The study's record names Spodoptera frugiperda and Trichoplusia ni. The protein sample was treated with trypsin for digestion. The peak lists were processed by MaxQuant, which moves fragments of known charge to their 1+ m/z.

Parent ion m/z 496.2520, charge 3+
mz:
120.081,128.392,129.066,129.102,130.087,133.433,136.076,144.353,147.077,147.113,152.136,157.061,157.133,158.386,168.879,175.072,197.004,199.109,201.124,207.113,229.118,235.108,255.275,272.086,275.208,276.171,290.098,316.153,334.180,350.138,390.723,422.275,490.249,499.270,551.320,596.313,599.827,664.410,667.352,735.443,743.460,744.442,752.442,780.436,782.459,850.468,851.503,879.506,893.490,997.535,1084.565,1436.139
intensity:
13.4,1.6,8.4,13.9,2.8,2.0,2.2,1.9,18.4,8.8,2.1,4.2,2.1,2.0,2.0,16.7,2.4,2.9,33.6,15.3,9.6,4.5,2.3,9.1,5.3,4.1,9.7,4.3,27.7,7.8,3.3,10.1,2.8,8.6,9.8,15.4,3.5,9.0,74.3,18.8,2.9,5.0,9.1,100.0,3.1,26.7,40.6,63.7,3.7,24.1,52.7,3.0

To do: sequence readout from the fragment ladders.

Precursor m/z 496.2520 at 3+ works out to 1485.734 Da neutral mass.

In the y series, reading runs from the C-terminus and begins at water plus a proton (19.018):
y1 147.113: +128.095 = K
y2 275.208: +128.095 = K
y3 422.275: +147.067 = F
y4 551.320: +129.045 = E
y5 664.410: +113.090 = L/I
y6 735.443: +71.033 = A
y7 850.468: +115.025 = D
y8 997.535: +147.067 = F
y9 1084.565: +87.030 = S
Remaining mass between the last y ion and MH+: 402.18 = residues left unassigned

Here is the b series, read from the N-terminus and starting from a proton (1.007):
b2 175.072: +174.065 = tentatively S + S
b3 290.098: +115.026 = D

Joining the ladders at b 290.098 and y 1084.565: 113.09 = L/I

The steps fix [gap 174.065]DLSFDALEFKK, where a mass stands for residues that they leave open. I and L are not distinguished.

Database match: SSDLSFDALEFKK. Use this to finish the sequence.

- SS: calculated 174.064, observed 174.065
Peptide mass: 1485.735 Da (calculated).

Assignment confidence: very high
Fragment ions: 1084.565: y9, 850.468: y7, 997.535: y8, 735.443: y6, 147.077: a2, 175.072: b2, 129.102: y1-H2O, 120.081: Imm-F, 422.275: y3, 551.320: y4, 290.098: b3, 272.086: b3-H2O, 664.410: y5, 147.113: y1, 499.270: y8++, 275.208: y2, 316.153: SDL internal, 157.061: b2-H2O, 490.249: precursor-H2O+++, 130.087: y1-NH3